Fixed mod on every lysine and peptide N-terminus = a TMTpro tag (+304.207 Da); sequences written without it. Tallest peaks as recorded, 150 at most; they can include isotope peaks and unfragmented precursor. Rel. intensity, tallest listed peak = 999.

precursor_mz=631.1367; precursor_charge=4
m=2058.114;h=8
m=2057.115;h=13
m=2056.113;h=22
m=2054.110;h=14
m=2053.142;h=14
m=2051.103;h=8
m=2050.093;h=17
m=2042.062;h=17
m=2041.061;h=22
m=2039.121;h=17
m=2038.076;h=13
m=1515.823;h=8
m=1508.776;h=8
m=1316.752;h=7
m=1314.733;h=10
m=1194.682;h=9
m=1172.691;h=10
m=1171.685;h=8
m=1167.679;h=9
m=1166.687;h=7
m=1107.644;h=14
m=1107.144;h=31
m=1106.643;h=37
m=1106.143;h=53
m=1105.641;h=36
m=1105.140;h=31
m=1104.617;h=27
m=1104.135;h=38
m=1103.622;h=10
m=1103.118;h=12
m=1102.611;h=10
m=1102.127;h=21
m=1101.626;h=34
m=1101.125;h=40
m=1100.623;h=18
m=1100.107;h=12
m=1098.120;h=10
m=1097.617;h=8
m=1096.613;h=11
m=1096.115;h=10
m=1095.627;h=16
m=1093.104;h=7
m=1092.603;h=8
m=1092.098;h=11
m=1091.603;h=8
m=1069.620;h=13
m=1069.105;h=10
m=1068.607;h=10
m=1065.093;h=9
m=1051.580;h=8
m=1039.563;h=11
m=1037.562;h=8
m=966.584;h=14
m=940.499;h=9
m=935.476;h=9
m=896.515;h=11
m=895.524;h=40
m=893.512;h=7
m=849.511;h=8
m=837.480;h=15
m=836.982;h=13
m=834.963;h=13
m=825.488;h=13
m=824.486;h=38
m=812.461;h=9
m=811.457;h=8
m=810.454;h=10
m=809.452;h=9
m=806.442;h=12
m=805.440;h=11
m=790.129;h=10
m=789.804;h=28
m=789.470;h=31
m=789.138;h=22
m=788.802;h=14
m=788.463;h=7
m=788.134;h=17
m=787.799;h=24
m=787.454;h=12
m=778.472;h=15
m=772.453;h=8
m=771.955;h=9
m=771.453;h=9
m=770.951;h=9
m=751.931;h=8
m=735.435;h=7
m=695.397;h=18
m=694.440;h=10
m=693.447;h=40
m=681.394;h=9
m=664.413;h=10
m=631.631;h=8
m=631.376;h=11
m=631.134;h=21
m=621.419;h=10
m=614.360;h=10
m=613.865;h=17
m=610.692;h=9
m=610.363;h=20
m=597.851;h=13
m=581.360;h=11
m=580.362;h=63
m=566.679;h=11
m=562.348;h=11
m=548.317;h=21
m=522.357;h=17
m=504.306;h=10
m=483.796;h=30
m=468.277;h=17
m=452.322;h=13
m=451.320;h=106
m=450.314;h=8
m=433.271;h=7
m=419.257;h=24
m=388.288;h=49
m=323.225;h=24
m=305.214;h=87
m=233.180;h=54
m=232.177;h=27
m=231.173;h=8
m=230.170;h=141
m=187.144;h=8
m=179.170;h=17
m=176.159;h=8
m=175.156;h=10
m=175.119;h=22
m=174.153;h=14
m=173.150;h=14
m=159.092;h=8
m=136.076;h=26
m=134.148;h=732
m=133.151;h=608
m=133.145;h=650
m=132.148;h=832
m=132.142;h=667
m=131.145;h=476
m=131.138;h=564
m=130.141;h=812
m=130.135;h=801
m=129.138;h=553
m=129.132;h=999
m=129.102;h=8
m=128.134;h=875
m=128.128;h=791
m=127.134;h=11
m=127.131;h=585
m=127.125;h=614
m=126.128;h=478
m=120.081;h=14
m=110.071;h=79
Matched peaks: reporter at 126.128, reporter at 127.125, reporter at 127.131, reporter at 127.134, reporter at 128.128, reporter at 128.134, reporter at 129.132, reporter at 129.138, reporter at 130.135, reporter at 130.141, reporter at 131.138, reporter at 131.145, reporter at 132.142, reporter at 132.148, reporter at 133.145, reporter at 133.151, reporter at 134.148, tag ion at 305.214, b1 at 419.257, y1 at 451.320, y1 iso1 at 452.322, b3++ at 483.796, b4++ at 548.317, y2-H2O at 562.348, b7+++ at 566.679, y2 at 580.362, b5++ at 597.851, b8+++ at 610.363, b8+++ iso1 at 610.692, prec++++ at 631.134, y6++ at 664.413, y3 at 693.447, y8++ at 778.472, y4 at 824.486, y4 iso1 at 825.488, y5 at 895.524, b3 at 966.584, b4 at 1095.627
Proposed peptide: NKDEVKAMIEK (confident)
Modifications: only the fixed ones; Chemical formula: C87[13C]28H197N19[15N]8O31S; Calculated monoisotopic mass: 2520.5092 Da; Precursor mass error: +3.4 ppm; Intensity explained: 86%; Bond coverage: 9 of 10; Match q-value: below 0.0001; Measured neutral mass: 2520.518 Da; Stretches of unproven order: K2-D3

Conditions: Origin (species): Homo sapiens. Experimental condition: strain: LNCaP; material: nuclear lysate. Protein cleavage by trypsin. Instrument and fragmentation method: Orbitrap Exploris 480, HCD.